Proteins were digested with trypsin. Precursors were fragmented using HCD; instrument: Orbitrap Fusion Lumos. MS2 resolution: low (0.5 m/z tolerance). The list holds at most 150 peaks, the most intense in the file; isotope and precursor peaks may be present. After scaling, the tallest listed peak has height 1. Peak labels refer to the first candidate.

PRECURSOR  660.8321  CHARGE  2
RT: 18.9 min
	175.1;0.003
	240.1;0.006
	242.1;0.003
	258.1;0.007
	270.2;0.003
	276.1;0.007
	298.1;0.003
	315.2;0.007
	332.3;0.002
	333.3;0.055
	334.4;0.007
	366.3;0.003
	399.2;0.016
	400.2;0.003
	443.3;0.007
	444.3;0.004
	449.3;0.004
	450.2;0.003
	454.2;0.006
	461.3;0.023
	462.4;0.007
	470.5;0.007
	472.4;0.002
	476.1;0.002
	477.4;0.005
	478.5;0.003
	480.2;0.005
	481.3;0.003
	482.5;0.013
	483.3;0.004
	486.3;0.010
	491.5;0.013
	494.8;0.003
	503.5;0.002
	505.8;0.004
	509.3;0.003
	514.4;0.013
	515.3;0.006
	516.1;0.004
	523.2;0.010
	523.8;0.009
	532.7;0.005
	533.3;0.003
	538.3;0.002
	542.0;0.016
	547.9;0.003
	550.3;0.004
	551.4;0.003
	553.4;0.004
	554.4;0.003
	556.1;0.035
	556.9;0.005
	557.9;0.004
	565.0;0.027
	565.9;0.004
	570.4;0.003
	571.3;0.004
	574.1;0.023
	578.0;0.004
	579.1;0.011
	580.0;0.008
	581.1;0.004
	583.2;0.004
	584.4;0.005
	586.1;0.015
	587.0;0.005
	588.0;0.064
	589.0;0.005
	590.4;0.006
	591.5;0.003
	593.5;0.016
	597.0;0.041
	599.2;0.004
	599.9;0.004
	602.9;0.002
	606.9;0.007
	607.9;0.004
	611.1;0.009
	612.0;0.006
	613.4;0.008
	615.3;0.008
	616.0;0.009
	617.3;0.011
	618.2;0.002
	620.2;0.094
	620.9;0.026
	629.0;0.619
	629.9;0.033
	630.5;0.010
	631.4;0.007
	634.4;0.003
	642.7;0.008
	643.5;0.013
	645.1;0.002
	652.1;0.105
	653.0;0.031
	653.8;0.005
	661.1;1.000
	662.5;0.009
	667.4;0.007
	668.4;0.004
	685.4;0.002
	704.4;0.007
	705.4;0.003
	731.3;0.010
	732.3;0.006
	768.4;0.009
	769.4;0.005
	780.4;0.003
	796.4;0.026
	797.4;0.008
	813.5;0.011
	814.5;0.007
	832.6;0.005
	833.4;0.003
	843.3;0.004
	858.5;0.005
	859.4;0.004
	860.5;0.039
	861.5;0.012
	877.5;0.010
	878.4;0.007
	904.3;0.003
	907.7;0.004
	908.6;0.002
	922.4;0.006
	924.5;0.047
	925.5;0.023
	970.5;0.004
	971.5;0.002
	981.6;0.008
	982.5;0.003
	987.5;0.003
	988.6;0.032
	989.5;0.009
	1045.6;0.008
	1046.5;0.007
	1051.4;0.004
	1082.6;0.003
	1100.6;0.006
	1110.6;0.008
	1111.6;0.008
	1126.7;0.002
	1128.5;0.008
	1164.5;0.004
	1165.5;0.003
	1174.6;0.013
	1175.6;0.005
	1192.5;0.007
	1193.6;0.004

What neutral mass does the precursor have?
The value is 1319.650 Da, the product of (m/z − 1.00728) and 2.

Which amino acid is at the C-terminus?
It is lysine (K).

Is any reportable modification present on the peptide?
Yes. The peptide carries the following: oxidation on M5.

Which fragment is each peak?
| m/z | ion |
|---|---|
| 652.1 | parent-H2O^2+ |
| 588.0 | b10^2+ |
| 333.3 | y3 |
| 860.5 | b7 |
| 988.6 | b8 |
| 461.3 | y4 |
| 399.2 | b3 |
| 1174.6 | b10 |
| 861.5 | b7 isotope |
| 989.5 | b8 isotope |
| 462.4 | y4 isotope |
| 1175.6 | b10 isotope |
| 400.2 | b3 isotope |

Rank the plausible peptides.
RIEAM(ox)NEKGEK
Probability correct: 0.99
Alternatives: nothing close

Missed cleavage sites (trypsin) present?
Number missed: 2, directly after R1 and K8.